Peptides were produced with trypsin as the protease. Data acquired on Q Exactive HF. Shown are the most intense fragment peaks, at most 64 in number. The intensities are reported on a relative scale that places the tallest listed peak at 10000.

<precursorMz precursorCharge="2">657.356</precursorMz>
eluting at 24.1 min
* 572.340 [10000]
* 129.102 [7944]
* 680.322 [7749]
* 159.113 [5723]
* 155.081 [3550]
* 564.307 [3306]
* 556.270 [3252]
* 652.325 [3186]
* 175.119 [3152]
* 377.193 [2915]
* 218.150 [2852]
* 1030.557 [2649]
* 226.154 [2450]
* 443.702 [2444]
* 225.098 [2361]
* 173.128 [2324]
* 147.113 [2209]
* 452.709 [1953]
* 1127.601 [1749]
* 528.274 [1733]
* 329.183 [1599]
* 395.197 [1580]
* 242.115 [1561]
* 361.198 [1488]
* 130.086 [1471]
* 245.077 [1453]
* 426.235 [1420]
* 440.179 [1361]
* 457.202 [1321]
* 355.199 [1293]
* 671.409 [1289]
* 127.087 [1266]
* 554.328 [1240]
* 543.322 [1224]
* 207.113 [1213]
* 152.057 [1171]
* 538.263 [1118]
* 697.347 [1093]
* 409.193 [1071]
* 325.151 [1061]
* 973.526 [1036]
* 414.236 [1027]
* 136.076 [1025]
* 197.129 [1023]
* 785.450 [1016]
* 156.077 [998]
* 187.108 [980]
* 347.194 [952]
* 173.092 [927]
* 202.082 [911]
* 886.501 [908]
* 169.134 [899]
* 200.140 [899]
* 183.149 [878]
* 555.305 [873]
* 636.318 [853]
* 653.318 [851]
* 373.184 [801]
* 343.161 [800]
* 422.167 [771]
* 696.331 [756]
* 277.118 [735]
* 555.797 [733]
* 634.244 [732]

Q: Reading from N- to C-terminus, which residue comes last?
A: Lysine (K)

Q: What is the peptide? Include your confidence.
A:
  SVPGSTNVPKEAK, secure, 99%

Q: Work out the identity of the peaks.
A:
129.102	y1-18
130.086	y1-17
147.113	y1
159.113	a2
187.108	b2
200.140	y2-18
218.150	y2
242.115	internal PGS
329.183	y3-18
343.161	internal PGST
347.194	y3
355.199	internal PKE
426.235	internal PKEA
457.202	internal PGSTN
554.328	y5-18
555.797	y11-17^2
556.270	internal PGSTNV
564.307	y11^2
572.340	y5
671.409	y6
785.450	y7
886.501	y8
973.526	y9
1030.557	y10
1127.601	y11